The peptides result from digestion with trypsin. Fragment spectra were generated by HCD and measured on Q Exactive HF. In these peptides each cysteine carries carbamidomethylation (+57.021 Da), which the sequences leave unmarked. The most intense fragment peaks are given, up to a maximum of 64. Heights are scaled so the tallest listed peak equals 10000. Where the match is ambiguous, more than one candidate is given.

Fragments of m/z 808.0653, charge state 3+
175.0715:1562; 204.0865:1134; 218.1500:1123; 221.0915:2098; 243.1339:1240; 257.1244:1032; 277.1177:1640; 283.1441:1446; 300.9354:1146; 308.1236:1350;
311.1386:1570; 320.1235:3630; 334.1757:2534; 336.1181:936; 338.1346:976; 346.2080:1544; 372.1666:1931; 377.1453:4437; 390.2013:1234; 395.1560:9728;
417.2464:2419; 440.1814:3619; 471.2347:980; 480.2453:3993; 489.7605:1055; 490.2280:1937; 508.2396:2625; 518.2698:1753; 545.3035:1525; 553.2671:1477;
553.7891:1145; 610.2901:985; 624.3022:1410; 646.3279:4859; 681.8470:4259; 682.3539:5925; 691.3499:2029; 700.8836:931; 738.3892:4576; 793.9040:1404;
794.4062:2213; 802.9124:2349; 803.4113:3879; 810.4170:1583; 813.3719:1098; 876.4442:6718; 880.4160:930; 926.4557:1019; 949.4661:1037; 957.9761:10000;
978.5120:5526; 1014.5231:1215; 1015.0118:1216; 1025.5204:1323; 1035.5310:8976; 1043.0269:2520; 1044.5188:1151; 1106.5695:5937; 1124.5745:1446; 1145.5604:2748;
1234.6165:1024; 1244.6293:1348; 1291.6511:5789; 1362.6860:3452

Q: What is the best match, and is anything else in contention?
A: SSYGIYFEIAGQAGPAQHQAQAK, probability 99%

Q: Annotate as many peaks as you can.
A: 218.1500 y2+, 346.2080 y3+, 417.2464 y4+, 545.3035 y5+, 810.4170 y7+, 978.5120 y9+, 489.7605 y9++, 1035.5310 y10+, 518.2698 y10++, 1106.5695 y11+, 553.7891 y11++, 1291.6511 y13+, 646.3279 y13++, 1362.6860 y14+, 681.8470 y14++, 738.3892 y15++, 802.9124 y16++, 876.4442 y17++, 957.9761 y18++, 1014.5231 y19++, 1043.0269 y20++, 175.0715 b2+, 338.1346 b3+, 395.1560 b4+, 508.2396 b5+, 793.9040 y16-H2O++, 949.4661 y18-NH3++, 320.1235 b3-H2O+, 377.1453 b4-H2O+, 490.2280 b5-H2O+, 480.2453 a5+, 221.0915 int. YG, 243.1339 int. EI, 257.1244 int. AGQ, 277.1177 int. FE, 283.1441 int. YF-CO, 308.1236 int. SYG, 311.1386 int. YF, 334.1757 int. YGI, 390.2013 int. FEI, 440.1814 int. YFE, 553.2671 int. IYFE, 682.3539 y14++ 13C, 794.4062 y16-H2O++ 13C, 803.4113 y16++ 13C

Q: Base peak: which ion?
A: The m/z 957.9761 peak is y18++, meaning the last 18 residues (YFEIAGQAGPAQHQAQAK), charge 2+.

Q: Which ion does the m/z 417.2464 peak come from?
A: m/z 417.2464 is identified as y4+, representing the last 4 residues (AQAK), charge 1+.

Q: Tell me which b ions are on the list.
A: b2, b3, b4 and b5.

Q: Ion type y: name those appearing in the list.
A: y2, y3, y4, y5, y7, y9, y10, y11, y13, y14, y15, y16, y17, y18, y19 and y20.